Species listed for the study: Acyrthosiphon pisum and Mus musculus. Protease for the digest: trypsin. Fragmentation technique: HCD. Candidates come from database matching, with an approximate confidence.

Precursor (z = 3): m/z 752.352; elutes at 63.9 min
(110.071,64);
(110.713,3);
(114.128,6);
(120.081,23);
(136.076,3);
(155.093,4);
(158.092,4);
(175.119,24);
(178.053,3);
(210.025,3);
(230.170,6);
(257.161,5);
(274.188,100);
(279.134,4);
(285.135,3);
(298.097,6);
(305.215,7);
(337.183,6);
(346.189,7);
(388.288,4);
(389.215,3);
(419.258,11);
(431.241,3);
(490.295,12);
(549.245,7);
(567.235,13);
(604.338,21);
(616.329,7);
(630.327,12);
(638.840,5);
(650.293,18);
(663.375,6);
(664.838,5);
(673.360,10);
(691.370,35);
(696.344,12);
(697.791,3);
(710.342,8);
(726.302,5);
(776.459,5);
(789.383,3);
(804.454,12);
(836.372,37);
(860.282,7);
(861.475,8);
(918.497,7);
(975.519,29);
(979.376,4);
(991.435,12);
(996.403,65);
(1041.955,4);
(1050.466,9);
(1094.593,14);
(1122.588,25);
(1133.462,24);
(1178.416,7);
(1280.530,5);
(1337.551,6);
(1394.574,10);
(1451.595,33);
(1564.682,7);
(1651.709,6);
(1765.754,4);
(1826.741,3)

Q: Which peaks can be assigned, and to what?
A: 110.071 is imm H, 120.081 is imm F, 158.092 is y1-NH3, 175.119 is y1, 257.161 is y2-NH3, 274.188 is y2, 285.135 is int(FH), 298.097 is int(HC[Carbamidomethyl]), 305.215 is tag ion, 389.215 is y3, 419.258 is b1, 490.295 is b2, 549.245 is y4, 567.235 is y8^2, 604.338 is b3, 630.327 is b10^2, 650.293 is y5, 663.375 is a4, 673.360 is b4-H2O, 691.370 is b4, 697.791 is y11^2, 710.342 is b11^2, 726.302 is y12^2, 776.459 is a5, 804.454 is b5, 836.372 is y6, 861.475 is b6, 918.497 is b7, 975.519 is b8, 979.376 is y7-NH3, 991.435 is b15^2, 996.403 is y7, 1094.593 is a9, 1122.588 is b9, 1133.462 is y8, 1280.530 is y9, 1337.551 is y10, 1394.574 is y11, 1451.595 is y12, 1564.682 is y13, 1651.709 is y14, 1765.754 is y15

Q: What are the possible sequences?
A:
#1 [TMTpro]-NANSLGGGFHC[Carbamidomethyl]WTC[Carbamidomethyl]DVR 99%

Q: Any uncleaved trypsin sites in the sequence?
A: Zero.

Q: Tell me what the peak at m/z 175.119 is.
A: m/z 175.119: y1, the last residue (R), charge 1+.